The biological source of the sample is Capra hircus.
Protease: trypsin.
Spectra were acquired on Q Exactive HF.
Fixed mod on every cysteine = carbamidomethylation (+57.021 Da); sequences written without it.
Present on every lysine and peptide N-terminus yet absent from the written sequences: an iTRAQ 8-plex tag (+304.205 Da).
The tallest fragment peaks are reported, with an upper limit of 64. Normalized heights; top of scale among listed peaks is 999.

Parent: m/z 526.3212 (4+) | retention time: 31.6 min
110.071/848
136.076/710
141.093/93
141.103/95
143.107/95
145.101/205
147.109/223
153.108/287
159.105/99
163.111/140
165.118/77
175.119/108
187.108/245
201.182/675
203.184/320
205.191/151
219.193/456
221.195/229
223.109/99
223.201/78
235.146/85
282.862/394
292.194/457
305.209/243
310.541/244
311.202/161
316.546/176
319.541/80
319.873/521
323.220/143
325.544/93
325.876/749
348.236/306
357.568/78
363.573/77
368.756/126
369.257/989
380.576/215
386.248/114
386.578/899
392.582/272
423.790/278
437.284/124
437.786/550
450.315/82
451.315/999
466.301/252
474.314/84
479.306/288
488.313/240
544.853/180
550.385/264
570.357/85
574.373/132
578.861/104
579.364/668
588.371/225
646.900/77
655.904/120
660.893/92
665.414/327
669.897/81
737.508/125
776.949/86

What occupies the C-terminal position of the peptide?
Lysine, written K.

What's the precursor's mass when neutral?
With 1.00728 as the proton mass, (m/z − 1.00728) × 4 = 2101.256 Da.

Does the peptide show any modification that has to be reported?
No, none to report.

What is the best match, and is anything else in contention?
1) KHTLSYVDVK | almost certain

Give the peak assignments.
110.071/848 [Imm-H]
136.076/710 [Imm-Y]
141.093/93 [none]
141.103/95 [none]
143.107/95 [none]
145.101/205 [none]
147.109/223 [none]
153.108/287 [none]
159.105/99 [none]
163.111/140 [none]
165.118/77 [none]
175.119/108 [none]
187.108/245 [none]
201.182/675 [none]
203.184/320 [none]
205.191/151 [none]
219.193/456 [none]
221.195/229 [none]
223.109/99 [none]
223.201/78 [none]
235.146/85 [none]
282.862/394 [none]
292.194/457 [b_2+++]
305.209/243 [whole tag]
310.541/244 [none]
311.202/161 [none]
316.546/176 [none]
319.541/80 [none]
319.873/521 [none]
323.220/143 [none]
325.544/93 [none]
325.876/749 [b_3+++]
348.236/306 [none]
357.568/78 [none]
363.573/77 [b_4+++]
368.756/126 [none]
369.257/989 [b_1++]
380.576/215 [none]
386.248/114 [none]
386.578/899 [none]
392.582/272 [b_5+++]
423.790/278 [none]
437.284/124 [none]
437.786/550 [b_2++]
450.315/82 [none]
451.315/999 [y_1]
466.301/252 [none]
474.314/84 [none]
479.306/288 [b_3-H2O++]
488.313/240 [b_3++]
544.853/180 [b_4++]
550.385/264 [y_2]
570.357/85 [none]
574.373/132 [none]
578.861/104 [none]
579.364/668 [b_5-H2O++]
588.371/225 [b_5++]
646.900/77 [none]
655.904/120 [none]
660.893/92 [b_6-H2O++]
665.414/327 [y_3]
669.897/81 [b_6++]
737.508/125 [b_1]
776.949/86 [b_8++]

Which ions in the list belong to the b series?
b1, b2, b3, b4, b5, b6 and b8.

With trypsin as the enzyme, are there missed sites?
Missed after K1; count 1.